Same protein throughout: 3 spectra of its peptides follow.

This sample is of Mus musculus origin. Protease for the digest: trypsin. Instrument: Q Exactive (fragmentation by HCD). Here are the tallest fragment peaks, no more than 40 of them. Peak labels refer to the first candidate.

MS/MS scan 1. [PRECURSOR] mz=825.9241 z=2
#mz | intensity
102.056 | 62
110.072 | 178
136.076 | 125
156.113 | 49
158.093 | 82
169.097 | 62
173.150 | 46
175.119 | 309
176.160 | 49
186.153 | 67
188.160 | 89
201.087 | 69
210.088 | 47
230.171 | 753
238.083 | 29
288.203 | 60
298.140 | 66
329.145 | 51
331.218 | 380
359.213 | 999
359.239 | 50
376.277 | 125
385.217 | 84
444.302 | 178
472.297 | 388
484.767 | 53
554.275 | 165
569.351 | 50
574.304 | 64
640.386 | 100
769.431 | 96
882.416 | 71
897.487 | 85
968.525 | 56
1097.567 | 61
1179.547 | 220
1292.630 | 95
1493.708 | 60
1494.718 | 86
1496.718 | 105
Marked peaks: 102.06 (immonium E); 136.08 (immonium Y); 158.09 (y1-17); 169.10 (PA internal); 175.12 (y1); 201.09 (AE internal); 230.17 (intact tag); 288.20 (y2); 298.14 (PAE internal); 329.15 (AEQ internal); 331.22 (a1); 359.21 (b1); 444.30 (a2); 472.30 (b2); 554.28 (y4); 569.35 (b3); 640.39 (b4); 769.43 (b5); 882.42 (y7); 897.49 (b6); 968.53 (b7); 1097.57 (b8); 1179.55 (y10); 1292.63 (y11)
Call: [TMT6plex]-ELPAEQAEYCIR - very high, 99%

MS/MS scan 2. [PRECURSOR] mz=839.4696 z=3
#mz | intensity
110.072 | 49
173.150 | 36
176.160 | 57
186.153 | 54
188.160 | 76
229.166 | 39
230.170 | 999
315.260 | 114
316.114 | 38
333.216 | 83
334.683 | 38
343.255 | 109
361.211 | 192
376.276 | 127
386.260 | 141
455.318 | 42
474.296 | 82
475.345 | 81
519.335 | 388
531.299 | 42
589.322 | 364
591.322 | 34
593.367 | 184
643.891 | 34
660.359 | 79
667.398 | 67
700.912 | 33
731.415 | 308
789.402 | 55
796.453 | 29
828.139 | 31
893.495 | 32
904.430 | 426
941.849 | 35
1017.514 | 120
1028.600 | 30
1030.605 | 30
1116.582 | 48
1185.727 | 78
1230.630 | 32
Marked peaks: 230.17 (intact tag); 316.11 (DAE internal); 333.22 (a1); 361.21 (b1); 376.28 (y1); 455.32 (PK[TMT6plex] internal); 474.30 (b2); 519.34 (y2); 589.32 (b3); 593.37 (y6(2+)); 643.89 (y7(2+)); 660.36 (b4); 667.40 (PK[TMT6plex]PD internal); 700.91 (y8(2+)); 731.42 (y4); 789.40 (b5); 893.50 (b12(2+)); 904.43 (b6); 1017.51 (b7); 1116.58 (b8); 1185.73 (y6); 1230.63 (b9)
Call: [TMT6plex]-MLDAEDIVNTPK[TMT6plex]PDE[Methyl]K[TMT6plex] - high, 90%

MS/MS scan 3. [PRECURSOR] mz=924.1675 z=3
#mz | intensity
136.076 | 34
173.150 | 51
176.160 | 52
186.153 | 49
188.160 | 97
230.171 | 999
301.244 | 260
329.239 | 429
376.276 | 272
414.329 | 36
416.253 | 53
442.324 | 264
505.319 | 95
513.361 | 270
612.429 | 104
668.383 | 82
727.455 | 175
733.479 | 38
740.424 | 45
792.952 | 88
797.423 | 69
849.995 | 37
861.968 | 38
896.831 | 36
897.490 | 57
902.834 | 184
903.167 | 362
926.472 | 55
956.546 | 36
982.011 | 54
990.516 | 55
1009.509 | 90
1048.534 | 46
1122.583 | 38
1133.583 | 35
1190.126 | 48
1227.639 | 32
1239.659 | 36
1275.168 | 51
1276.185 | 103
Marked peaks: 136.08 (immonium Y); 230.17 (intact tag); 301.24 (a1); 329.24 (b1); 376.28 (y1); 414.33 (a2); 442.32 (b2); 505.32 (y2); 513.36 (b3); 612.43 (b4); 668.38 (y3); 727.46 (b5); 792.95 (b10(2+)); 797.42 (y4); 902.83 (precursor-64(3+)); 903.17 (precursor-64(3+)+i); 926.47 (y5); 1009.51 (y6-64); 1122.58 (y7-64); 1133.58 (b15(2+)); 1227.64 (b9)
Call: [TMT6plex]-VLAVN[Deamidated]QENEK[TMT6plex]LM[Oxidation]EEYEK[TMT6plex] - very high, 98%

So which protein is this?
Alpha-actinin-3 (Actn3, O88990).

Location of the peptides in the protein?
MLDAEDIVNTPKPDEK (234-249), VLAVNQENEKLMEEYEK (278-294), ELPAEQAEYCIR (859-870).

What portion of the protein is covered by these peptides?
5%, that is 45 of 900 residues.